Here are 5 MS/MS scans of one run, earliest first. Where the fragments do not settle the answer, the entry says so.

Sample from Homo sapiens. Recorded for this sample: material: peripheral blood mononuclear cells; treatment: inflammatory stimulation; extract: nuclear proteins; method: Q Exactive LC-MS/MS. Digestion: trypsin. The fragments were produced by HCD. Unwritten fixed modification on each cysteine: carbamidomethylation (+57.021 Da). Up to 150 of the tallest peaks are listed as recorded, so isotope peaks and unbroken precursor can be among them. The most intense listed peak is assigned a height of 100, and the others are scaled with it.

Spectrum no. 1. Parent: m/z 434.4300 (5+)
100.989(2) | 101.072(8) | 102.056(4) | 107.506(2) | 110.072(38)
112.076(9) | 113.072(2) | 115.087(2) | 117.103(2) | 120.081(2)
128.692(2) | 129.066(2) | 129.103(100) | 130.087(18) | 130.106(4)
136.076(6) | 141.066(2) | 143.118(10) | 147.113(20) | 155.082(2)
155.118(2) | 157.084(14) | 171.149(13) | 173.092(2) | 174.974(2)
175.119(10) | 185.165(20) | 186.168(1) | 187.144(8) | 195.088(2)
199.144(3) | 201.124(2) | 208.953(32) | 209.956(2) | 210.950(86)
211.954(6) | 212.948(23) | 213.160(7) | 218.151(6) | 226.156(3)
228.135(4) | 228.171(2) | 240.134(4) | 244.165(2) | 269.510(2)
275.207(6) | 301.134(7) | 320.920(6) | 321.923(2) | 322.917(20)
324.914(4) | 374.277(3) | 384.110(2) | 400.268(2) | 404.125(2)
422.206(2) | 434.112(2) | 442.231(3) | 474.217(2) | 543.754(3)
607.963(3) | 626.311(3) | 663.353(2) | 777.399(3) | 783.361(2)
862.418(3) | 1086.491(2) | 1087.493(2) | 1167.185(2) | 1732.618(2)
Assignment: IVVQKYHTIN[Deamidated]GHNCEVKK
Confidence: 90%
Other candidates: none found
Neutral mass: 2167.114 Da
Peak annotations:
m/z 101.072: imm Q
m/z 102.056: imm E
m/z 110.072: imm H
m/z 129.103: y1-18
m/z 130.087: y1-17
m/z 130.106: y1-18 13C
m/z 136.076: imm Y
m/z 147.113: y1
m/z 185.165: a2
m/z 186.168: a2 13C
m/z 213.160: b2
m/z 275.207: y2
m/z 374.277: y3
m/z 404.125: internal-NCE
m/z 543.754: y9(2+)
m/z 663.353: y5
m/z 777.399: y6
m/z 1086.491: y9
m/z 1087.493: y9 13C

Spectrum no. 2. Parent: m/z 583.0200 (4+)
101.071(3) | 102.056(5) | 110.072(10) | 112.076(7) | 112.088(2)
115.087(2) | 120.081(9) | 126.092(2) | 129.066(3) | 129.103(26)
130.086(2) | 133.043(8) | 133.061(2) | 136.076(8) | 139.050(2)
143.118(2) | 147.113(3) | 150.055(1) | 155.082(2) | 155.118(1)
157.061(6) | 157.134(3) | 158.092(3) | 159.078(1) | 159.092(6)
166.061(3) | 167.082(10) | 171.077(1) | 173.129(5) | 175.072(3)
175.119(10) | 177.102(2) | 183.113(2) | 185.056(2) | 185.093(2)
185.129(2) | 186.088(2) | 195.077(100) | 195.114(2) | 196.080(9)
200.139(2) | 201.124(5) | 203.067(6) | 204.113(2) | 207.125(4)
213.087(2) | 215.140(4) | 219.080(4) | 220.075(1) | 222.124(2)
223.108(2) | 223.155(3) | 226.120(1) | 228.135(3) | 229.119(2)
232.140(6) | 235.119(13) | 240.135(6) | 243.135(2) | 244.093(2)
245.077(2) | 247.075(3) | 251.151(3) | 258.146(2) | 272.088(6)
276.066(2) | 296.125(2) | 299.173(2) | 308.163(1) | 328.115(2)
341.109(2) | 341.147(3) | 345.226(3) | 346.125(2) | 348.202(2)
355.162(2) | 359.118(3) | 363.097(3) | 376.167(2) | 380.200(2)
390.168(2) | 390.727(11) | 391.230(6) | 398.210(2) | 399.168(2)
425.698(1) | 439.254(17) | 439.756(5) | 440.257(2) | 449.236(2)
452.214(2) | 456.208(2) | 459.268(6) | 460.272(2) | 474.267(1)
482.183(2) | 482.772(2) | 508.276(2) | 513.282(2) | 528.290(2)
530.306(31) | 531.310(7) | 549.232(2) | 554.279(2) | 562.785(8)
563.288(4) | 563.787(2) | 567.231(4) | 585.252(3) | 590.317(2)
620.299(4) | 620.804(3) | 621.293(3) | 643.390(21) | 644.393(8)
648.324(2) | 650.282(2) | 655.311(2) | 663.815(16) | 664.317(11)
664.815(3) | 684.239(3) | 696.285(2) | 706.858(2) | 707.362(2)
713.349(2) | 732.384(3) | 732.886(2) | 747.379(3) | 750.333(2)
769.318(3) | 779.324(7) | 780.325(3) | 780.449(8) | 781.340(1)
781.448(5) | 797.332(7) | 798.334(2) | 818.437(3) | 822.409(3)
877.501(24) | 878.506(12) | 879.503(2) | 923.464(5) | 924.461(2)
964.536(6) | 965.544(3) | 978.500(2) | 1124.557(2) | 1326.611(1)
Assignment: [Acetyl]-QMEKDETVSDCSPHIANIGR
Confidence: 99%
Other candidates: none found
Neutral mass: 2328.051 Da
Peak annotations:
m/z 101.071: imm Q
m/z 102.056: imm E
m/z 110.072: imm H
m/z 112.088: imm R-17
m/z 133.043: imm C(cam)
m/z 158.092: y1-17
m/z 171.077: b1
m/z 175.119: y1
m/z 232.140: y2
m/z 299.173: internal-IAN
m/z 328.115: internal-DET-18
m/z 345.226: y3
m/z 346.125: internal-DET
m/z 348.202: internal-PHI
m/z 363.097: internal-SDC
m/z 390.727: y7(2+)
m/z 391.230: y7(2+) 13C
m/z 439.254: y8(2+)
m/z 439.756: y8(2+) 13C
m/z 440.257: y8(2+) 13C2
m/z 459.268: y4
m/z 460.272: y4 13C
m/z 482.183: internal-CSPH
m/z 482.772: y9(2+)
m/z 513.282: y5-17
m/z 530.306: y5
m/z 531.310: y5 13C
m/z 562.785: y10(2+)
m/z 563.288: y10(2+) 13C
m/z 563.787: y10(2+) 13C2
m/z 620.299: y11(2+)
m/z 620.804: y11(2+) 13C
m/z 643.390: y6
m/z 644.393: y6 13C
m/z 663.815: y12(2+)
m/z 664.317: y12(2+) 13C
m/z 664.815: y12(2+) 13C2
m/z 713.349: y13(2+)
m/z 780.449: y7
m/z 781.448: y7 13C
m/z 877.501: y8
m/z 878.506: y8 13C
m/z 879.503: y8 13C2
m/z 964.536: y9
m/z 965.544: y9 13C
m/z 1124.557: y10

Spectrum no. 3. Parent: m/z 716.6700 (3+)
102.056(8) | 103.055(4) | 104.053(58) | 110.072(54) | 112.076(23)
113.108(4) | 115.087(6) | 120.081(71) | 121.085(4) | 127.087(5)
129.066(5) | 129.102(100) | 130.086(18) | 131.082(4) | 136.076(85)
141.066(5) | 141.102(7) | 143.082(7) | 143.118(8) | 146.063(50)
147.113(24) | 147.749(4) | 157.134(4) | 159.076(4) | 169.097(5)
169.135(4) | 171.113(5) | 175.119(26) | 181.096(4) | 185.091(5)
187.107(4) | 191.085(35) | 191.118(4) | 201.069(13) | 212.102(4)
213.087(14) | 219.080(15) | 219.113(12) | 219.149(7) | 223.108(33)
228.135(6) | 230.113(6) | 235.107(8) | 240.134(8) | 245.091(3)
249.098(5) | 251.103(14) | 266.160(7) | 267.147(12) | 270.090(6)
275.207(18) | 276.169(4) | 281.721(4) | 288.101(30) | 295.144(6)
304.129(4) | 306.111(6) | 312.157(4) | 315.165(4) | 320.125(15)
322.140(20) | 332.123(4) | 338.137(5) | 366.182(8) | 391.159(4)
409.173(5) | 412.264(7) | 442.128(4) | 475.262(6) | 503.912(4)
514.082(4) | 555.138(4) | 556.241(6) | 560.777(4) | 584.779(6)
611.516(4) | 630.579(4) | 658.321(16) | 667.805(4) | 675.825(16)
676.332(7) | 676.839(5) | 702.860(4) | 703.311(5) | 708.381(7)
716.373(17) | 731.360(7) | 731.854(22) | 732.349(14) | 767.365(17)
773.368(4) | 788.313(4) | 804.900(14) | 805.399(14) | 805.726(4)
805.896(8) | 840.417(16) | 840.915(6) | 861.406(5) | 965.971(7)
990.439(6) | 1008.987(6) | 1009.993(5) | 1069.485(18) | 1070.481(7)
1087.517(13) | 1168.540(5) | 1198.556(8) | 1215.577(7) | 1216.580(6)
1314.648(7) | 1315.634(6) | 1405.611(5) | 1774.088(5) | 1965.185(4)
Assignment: MSSYAFFVQTCREEHKK
Confidence: 90%
Other candidates: none found
Neutral mass: 2146.988 Da
Peak annotations:
m/z 102.056: imm E
m/z 104.053: imm M
m/z 110.072: imm H
m/z 120.081: imm F
m/z 121.085: imm F 13C
m/z 129.102: y1-18
m/z 130.086: y1-17
m/z 136.076: imm Y
m/z 147.113: y1
m/z 191.085: a2
m/z 191.118: internal-AF-28
m/z 201.069: b2-18
m/z 212.102: internal-QT-18
m/z 219.080: b2
m/z 219.113: internal-AF
m/z 223.108: internal-SY-28
m/z 228.135: internal-VQ
m/z 230.113: internal-QT
m/z 235.107: internal-YA
m/z 251.103: internal-SY
m/z 266.160: internal-HK
m/z 267.147: internal-FF-28
m/z 275.207: y2
m/z 288.101: b3-18
m/z 295.144: internal-FF
m/z 304.129: internal-SYA-18
m/z 306.111: b3
m/z 322.140: internal-SYA
m/z 366.182: internal-AFF
m/z 409.173: internal-SSYA
m/z 412.264: y3
m/z 731.360: y11(2+)
m/z 804.900: y12(2+)
m/z 805.399: y12(2+) 13C
m/z 805.896: y12(2+) 13C2
m/z 840.417: y13(2+)
m/z 840.915: y13(2+) 13C
m/z 1008.987: y16(2+)
m/z 1087.517: y8
m/z 1198.556: y9-17
m/z 1215.577: y9
m/z 1216.580: y9 13C
m/z 1314.648: y10

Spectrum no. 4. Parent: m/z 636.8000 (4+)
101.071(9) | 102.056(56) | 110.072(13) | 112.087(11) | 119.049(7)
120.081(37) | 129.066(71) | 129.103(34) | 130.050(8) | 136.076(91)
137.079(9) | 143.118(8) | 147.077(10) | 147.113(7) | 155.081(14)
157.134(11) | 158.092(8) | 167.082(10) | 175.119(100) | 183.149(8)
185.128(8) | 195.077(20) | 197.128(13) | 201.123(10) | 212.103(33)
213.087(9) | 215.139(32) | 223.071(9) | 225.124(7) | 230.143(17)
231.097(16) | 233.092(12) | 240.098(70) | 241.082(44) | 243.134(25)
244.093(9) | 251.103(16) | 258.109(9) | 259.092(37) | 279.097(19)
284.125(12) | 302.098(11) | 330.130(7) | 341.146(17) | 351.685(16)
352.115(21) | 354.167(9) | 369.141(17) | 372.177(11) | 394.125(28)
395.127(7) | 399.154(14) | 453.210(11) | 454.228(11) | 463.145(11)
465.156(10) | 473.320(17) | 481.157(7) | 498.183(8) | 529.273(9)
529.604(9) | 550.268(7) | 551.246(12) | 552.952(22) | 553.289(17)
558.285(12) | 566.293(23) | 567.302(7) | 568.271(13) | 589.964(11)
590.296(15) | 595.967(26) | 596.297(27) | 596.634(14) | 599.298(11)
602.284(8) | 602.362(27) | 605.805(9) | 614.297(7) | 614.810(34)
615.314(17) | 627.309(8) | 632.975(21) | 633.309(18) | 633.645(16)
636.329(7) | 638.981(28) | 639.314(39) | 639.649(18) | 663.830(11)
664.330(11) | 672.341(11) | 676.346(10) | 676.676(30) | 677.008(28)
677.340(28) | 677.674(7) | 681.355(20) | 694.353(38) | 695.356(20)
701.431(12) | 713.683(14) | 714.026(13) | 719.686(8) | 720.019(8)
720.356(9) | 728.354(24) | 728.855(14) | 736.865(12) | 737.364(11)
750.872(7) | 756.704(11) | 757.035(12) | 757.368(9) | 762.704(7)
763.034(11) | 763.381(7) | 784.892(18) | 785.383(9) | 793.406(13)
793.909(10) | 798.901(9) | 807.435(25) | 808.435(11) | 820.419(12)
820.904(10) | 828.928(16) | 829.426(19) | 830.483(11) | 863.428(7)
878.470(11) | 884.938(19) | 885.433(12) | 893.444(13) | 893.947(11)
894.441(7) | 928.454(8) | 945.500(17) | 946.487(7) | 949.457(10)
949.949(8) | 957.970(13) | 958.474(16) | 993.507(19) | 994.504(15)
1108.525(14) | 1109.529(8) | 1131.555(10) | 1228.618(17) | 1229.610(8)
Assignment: EQEELEEALEVERQENEQRR with an M+1 precursor
Confidence: 80%
Other candidates: EQ[Deamidated]EELEEALEVERQENEQRR (confidence 10%)
Neutral mass: 2543.171 Da (M+1 peak)
Peak annotations, assuming the first:
m/z 101.071: imm Q
m/z 102.056: a1
m/z 112.087: imm R-17
m/z 158.092: y1-17
m/z 175.119: y1
m/z 230.143: y3(2+)
m/z 240.098: b2-18
m/z 241.082: b2-17
m/z 258.109: b2
m/z 330.130: internal-EEA
m/z 351.685: y5(2+)
m/z 354.167: internal-EEL-18
m/z 369.141: b3-18
m/z 372.177: internal-EEL
m/z 498.183: b4-18
m/z 529.273: y12(3+)
m/z 529.604: y12(3+) 13C
m/z 552.952: y13(3+)
m/z 553.289: y13(3+) 13C
m/z 558.285: y8(2+)
m/z 595.967: y14(3+)
m/z 596.297: y14(3+) 13C
m/z 596.634: y14(3+) 13C2
m/z 614.297: y9-17(2+)
m/z 638.981: y15(3+)
m/z 639.314: y15(3+) 13C
m/z 639.649: y15(3+) 13C2
m/z 663.830: y10-17(2+)
m/z 664.330: y10-17(2+) 13C
m/z 672.341: y10(2+)
m/z 676.676: y16(3+)
m/z 677.008: y16(3+) 13C
m/z 677.340: y16(3+) 13C2
m/z 677.674: y16(3+) 13C3
m/z 719.686: y17(3+)
m/z 720.019: y17(3+) 13C
m/z 720.356: y17(3+) 13C2
m/z 728.354: y11-17(2+)
m/z 728.855: y11-17(2+) 13C
m/z 736.865: y11(2+)
m/z 737.364: y11(2+) 13C
m/z 762.704: y18(3+)
m/z 763.034: y18(3+) 13C
m/z 784.892: y12-17(2+)
m/z 793.406: y12(2+)
m/z 793.909: y12(2+) 13C
m/z 820.419: y13-17(2+)
m/z 828.928: y13(2+)
m/z 829.426: y13(2+) 13C
m/z 884.938: y14-17(2+)
m/z 885.433: y14-17(2+) 13C
m/z 893.444: y14(2+)
m/z 893.947: y14(2+) 13C
m/z 894.441: y14(2+) 13C2
m/z 949.457: y15-17(2+)
m/z 957.970: y15(2+)
m/z 958.474: y15(2+) 13C

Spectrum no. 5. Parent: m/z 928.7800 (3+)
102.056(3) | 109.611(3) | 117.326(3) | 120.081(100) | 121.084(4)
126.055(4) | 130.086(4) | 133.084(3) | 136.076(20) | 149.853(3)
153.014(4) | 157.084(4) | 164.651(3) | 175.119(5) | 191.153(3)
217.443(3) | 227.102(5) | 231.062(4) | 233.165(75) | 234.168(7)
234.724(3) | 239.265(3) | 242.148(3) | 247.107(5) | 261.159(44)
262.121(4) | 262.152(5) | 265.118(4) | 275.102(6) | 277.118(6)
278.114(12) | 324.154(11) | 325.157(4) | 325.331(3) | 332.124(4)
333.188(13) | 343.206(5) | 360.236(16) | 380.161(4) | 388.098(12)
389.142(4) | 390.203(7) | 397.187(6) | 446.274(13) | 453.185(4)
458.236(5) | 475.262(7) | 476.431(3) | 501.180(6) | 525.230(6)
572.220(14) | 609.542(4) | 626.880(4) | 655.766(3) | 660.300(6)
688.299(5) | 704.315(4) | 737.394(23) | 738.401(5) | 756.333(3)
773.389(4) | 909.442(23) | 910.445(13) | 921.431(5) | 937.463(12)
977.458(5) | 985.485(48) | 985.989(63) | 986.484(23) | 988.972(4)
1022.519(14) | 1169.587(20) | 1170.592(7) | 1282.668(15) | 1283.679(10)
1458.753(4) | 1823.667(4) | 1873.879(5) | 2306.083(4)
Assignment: LFEYGGFPPESN[Deamidated]YLFLGDYVDRGK
Confidence: 85%
Other candidates: other (confidence 15%)
Neutral mass: 2783.318 Da
Peak annotations:
m/z 102.056: imm E
m/z 120.081: imm F
m/z 121.084: imm F 13C
m/z 130.086: y1-17
m/z 136.076: imm Y
m/z 227.102: internal-PE
m/z 233.165: a2
m/z 234.168: a2 13C
m/z 261.159: b2
m/z 277.118: internal-FE
m/z 278.114: internal-YGG
m/z 324.154: internal-PPE
m/z 325.157: internal-PPE 13C
m/z 343.206: y3-17
m/z 360.236: y3
m/z 390.203: b3
m/z 458.236: y4-17
m/z 475.262: y4
m/z 737.394: y6
m/z 738.401: y6 13C
m/z 909.442: y8
m/z 910.445: y8 13C
m/z 937.463: y16(2+)
m/z 977.458: y17-17(2+)
m/z 985.989: y17(2+)
m/z 986.484: y17(2+) 13C
m/z 1022.519: y9
m/z 1169.587: y10
m/z 1170.592: y10 13C
m/z 1282.668: y11
m/z 1283.679: y11 13C
m/z 1873.879: y16